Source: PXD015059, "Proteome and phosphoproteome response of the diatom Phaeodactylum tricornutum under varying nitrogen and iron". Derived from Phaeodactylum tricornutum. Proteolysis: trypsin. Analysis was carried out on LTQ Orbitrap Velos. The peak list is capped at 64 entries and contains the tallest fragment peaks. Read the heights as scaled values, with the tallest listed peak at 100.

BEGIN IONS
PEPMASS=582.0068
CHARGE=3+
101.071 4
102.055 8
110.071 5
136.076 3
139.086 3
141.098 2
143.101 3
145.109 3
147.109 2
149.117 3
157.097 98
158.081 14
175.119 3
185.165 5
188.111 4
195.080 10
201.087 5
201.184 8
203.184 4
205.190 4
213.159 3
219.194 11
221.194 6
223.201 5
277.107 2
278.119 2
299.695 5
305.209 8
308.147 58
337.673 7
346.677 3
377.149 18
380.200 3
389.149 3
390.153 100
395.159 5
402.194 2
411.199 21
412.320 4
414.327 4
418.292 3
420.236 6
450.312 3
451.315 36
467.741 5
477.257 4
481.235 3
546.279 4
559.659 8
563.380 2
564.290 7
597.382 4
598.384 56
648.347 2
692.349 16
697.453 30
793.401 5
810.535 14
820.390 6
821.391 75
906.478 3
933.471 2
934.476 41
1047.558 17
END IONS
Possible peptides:
1) [iTRAQ8plex]-DGSQEILVFK[iTRAQ8plex] (confidence 0.99)
PTMs: an iTRAQ 8-plex tag on the N-terminus and an iTRAQ 8-plex tag on K10
Molecular formula: C65[13C]14H130N18[15N]2O23
Mass error: -2.4 ppm
Explained intensity: 42%
Bonds covered: 9 of 9
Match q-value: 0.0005
Protein match: Uncharacterized protein (PTTT1_LOCUS27616, A0A8J9SY17)
Organism: Phaeodactylum tricornutum
Observed mass: 1742.999 Da
Order not shown by the fragments: none
Explained peaks: b5 (821.391); y2 (598.384); b6 (934.476); y1 (451.315); y3 (697.453); b7 (1047.558); b4 (692.349); y4 (810.535); Imm-E (102.055); cleaved tag (305.209); b3 (564.290); b1 (420.236); a5 (793.401); y2++ (299.695); b2 (477.257); Imm-Q (101.071); b3-H2O (546.279); a6 (906.478)